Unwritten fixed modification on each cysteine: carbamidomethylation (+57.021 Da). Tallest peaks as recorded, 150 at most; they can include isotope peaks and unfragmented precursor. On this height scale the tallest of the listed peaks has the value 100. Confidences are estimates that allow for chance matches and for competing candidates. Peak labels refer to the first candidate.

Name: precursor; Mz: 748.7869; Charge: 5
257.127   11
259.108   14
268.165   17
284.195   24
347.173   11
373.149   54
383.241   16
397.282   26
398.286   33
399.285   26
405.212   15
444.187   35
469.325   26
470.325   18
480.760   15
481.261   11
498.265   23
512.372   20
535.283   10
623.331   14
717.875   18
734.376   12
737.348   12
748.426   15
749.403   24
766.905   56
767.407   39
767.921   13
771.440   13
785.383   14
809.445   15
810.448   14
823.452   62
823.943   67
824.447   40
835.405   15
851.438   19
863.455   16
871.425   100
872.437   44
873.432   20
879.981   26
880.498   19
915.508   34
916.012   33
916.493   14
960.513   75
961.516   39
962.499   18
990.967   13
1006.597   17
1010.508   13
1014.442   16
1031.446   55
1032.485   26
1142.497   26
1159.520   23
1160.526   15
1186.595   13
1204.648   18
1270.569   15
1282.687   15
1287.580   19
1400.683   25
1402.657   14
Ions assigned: no assignments
Putative IDs: not identified
Precursor neutral mass: 3738.898 Da

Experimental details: Sample species: Homo sapiens. Conditions of this sample: material: wound fluid; clinical group: fingertip amputation wound; treatment: silicone finger cap. enzyme=trypsin. The instrument used was Q Exactive HF.